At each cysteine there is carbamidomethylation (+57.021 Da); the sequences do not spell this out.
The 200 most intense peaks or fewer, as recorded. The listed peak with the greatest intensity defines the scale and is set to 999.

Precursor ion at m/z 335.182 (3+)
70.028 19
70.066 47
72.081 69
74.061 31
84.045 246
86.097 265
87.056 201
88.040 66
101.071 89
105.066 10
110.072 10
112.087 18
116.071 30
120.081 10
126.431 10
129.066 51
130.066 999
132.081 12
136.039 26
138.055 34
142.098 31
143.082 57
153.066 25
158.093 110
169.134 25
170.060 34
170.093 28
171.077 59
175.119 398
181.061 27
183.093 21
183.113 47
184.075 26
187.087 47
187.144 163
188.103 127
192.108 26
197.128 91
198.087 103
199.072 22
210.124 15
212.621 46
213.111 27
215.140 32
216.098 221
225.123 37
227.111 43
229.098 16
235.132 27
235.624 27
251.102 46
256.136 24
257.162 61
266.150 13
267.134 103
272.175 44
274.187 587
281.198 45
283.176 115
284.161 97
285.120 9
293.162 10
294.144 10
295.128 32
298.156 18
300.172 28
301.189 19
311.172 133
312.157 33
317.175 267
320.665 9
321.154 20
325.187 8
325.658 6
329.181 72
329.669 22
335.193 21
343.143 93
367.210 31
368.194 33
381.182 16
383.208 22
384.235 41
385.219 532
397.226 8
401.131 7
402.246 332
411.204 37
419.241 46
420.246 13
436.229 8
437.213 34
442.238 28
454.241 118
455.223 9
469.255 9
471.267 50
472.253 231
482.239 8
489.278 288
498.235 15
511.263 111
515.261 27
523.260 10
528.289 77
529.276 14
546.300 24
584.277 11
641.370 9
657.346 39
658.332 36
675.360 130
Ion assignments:
72.081 imm(V)
74.061 imm(T)
84.045 imm(Q-NH3)
86.097 imm(L/I)
87.056 a1
101.071 imm(Q)
112.087 imm(R-NH3)
158.093 y1-NH3
175.119 y1
187.144 internal-TI-CO
188.103 a2
197.128 internal-TI-H2O
198.087 b2-H2O
199.072 b2-NH3
215.140 internal-TI
216.098 b2
257.162 y2-NH3
272.175 internal-IW-CO
274.187 y2
300.172 internal-IW
301.189 a3
311.172 b3-H2O
312.157 b3-NH3
329.181 b3
329.669 y5-NH3^2
384.235 y3-H2O
385.219 y3-NH3
402.246 y3
471.267 y4-H2O
472.253 y4-NH3
489.278 y4
498.235 b4-NH3
515.261 b4
584.277 b5-H2O
657.346 y5-H2O
658.332 y5-NH3
675.360 y5
Sequence: NTIWSQVR
Assignment confidence: confident
PTMs: none; Theoretical neutral mass: 1002.5247 Da; Explained intensity: 58%; Bonds covered: 6 of 7; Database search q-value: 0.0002; Source protein: Fruit body lectin homologue (tap1, Q50IV4); Taxon: Sordaria macrospora; Residues whose order the peaks leave open: N1-T2

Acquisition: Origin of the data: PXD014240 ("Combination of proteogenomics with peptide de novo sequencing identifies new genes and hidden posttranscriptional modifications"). This sample is of Sordaria macrospora origin. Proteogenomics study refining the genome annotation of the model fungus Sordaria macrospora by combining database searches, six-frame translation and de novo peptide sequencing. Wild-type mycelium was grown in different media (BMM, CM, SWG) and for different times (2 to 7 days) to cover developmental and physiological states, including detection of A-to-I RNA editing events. The sample: strain: R19027 (wild type); genotype: wild type; genome: PRJNA391581; material: mycelium; time: 7 days; medium: BMM liquid medium; method: trypsin digestion, pH 8. Protein digestion was performed with trypsin.